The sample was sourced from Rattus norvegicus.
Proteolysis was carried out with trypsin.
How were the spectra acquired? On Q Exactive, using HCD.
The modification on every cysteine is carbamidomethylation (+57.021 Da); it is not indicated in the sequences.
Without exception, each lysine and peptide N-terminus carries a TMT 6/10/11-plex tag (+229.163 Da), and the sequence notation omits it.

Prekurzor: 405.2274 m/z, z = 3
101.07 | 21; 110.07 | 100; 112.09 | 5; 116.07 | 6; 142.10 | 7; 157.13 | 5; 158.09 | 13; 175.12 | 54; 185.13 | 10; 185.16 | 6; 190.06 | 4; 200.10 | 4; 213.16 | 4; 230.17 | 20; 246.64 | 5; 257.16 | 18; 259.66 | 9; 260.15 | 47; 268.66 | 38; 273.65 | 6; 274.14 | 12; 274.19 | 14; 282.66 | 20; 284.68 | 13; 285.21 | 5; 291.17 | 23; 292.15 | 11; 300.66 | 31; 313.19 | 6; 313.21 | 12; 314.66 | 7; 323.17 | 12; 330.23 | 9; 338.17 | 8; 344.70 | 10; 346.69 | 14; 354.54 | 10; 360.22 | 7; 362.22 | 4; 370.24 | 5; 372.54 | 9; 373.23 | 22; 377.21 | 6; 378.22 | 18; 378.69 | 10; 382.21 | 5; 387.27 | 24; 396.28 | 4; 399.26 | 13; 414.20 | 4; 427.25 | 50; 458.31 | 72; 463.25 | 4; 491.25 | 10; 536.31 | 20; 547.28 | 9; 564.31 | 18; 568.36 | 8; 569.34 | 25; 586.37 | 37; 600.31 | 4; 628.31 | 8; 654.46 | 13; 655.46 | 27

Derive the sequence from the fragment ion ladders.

Precursor at m/z 405.2274 and 3+, hence neutral mass 1212.660 Da.

y ions, from the C-terminus, starting at water plus a proton (19.018):
y1 175.12: +156.10 = R
y2 274.19: +99.07 = V
y3 387.27: +113.08 = L/I
y4 458.31: +71.04 = A
y5 586.37: +128.06 = Q
Whole peptide (MH+) minus the last y ion: 627.30 = residues not identified by this step

b ions: N-terminus first, starting mass one proton (1.007):
b1 377.21: +376.20 = M(+15.99) with the terminal +229.16
b2 491.25: +114.04 = N
b3 628.31: +137.06 = H

With a calculated mass of 1212.660 Da, M[Oxidation]NHQALVR is the matched peptide. The masses do not tell L from I, so that choice is not read from the ladders.

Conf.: very strong, 99%
Peak labels: 101.07 immonium Q, 110.07 immonium H, 112.09 immonium R-NH3, 157.13 int AL-CO, 158.09 y1-NH3, 175.12 y1, 185.13 int AL, 185.16 int LV-CO, 200.10 int QA, 213.16 int LV, 230.17 intact tag, 257.16 y2-NH3, 274.19 y2, 313.19 int QAL, 314.66 b3++, 362.22 y6++, 370.24 y3-NH3, 377.21 b1, 378.69 b4++, 387.27 y3, 414.20 b5++, 427.25 b2-CH4SO, 458.31 y4, 463.25 a2, 491.25 b2, 564.31 b3-CH4SO, 569.34 y5-NH3, 586.37 y5, 600.31 a3, 628.31 b3